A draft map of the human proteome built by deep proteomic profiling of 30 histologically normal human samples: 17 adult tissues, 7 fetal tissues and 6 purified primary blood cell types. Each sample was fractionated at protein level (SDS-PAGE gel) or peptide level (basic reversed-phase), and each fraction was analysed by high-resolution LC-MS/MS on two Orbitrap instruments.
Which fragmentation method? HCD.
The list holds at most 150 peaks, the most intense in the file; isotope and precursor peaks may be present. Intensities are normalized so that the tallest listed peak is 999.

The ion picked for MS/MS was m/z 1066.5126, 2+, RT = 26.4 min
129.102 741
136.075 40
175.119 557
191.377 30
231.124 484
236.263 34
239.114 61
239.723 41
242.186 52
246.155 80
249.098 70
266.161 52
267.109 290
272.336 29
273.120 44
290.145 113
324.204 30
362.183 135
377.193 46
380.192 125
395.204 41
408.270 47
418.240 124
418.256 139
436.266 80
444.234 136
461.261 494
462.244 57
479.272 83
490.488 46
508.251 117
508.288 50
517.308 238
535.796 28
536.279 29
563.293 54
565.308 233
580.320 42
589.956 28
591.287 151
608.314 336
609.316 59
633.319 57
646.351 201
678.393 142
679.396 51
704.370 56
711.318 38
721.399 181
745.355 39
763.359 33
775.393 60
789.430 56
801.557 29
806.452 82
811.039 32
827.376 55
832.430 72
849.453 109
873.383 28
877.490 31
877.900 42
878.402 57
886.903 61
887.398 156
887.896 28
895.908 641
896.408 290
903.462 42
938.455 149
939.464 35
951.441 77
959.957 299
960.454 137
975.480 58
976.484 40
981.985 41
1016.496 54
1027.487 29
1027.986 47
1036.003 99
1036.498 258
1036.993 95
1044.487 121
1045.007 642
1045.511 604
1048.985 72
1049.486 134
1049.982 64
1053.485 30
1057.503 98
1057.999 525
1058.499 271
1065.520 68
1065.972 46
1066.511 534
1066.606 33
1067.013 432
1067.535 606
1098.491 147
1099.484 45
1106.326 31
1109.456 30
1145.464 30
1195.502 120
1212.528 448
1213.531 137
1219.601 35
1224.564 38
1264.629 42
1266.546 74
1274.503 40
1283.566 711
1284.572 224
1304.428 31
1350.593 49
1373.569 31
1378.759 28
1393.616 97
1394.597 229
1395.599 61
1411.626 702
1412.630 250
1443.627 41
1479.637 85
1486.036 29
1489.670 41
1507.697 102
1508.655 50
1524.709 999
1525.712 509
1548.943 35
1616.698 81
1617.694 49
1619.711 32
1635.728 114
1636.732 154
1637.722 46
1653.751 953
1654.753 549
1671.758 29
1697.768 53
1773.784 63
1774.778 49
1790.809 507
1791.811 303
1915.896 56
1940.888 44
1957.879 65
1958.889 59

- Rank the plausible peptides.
  1. [Carbamyl]-GIKHELQANC[Carbamidomethyl]YEEVKDR: secure

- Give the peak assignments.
  136.075 Y immonium, 175.119 y1, 239.114 int. HE-CO, 242.186 int. IK, 249.098 int. HE-H2O, 266.161 int. KH, 267.109 int. HE, 273.120 y2-NH3, 290.145 y2, 324.204 b3-H2O, 362.183 int. HEL-H2O, 377.193 int. KHE-H2O, 380.192 int. HEL, 395.204 int. KHE, 418.240 y3, 461.261 b4-H2O, 462.244 b4-NH3, 479.272 b4, 508.251 int. HELQ, 508.288 int. IKHE, 517.308 y4, 580.320 a5, 591.287 b5-NH3, 608.314 b5, 609.316 b5 iso1, 646.351 y5, 704.370 b6-NH3, 721.399 b6, 775.393 y6, 827.376 y13++, 832.430 b7-NH3, 849.453 b7, 886.903 y14-H2O++, 887.398 y14-NH3++, 887.896 y14-NH3++ iso1, 895.908 y14++, 896.408 y14++ iso1, 903.462 b8-NH3, 938.455 y7, 939.464 y7 iso1, 951.441 y15-NH3++, 959.957 y15++, 960.454 y15++ iso1, 1016.496 y16++, 1057.503 p-H2O++, 1057.999 p-NH3++, 1058.499 p-NH3++ iso1, 1066.511 p++, 1067.013 p++ iso1, 1098.491 y8, 1195.502 y9-NH3, 1212.528 y9, 1213.531 y9 iso1, 1266.546 y10-NH3, 1283.566 y10, 1284.572 y10 iso1, 1393.616 y11-H2O, 1394.597 y11-NH3, 1395.599 y11-NH3 iso1, 1411.626 y11, 1412.630 y11 iso1, 1524.709 y12, 1525.712 y12 iso1, 1635.728 y13-H2O, 1636.732 y13-NH3, 1637.722 y13-NH3 iso1, 1653.751 y13, 1654.753 y13 iso1, 1697.768 b14-NH3, 1773.784 y14-NH3, 1774.778 y14-NH3 iso1, 1790.809 y14, 1791.811 y14 iso1, 1940.888 b16-NH3

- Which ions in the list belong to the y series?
  y1, y2, y3, y4, y5, y6, y7, y8, y9, y10, y11, y12, y13, y14, y15 and y16.

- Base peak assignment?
  The m/z 1524.709 peak is y12, meaning the last 12 residues (LQANCYEEVKDR), charge 1+.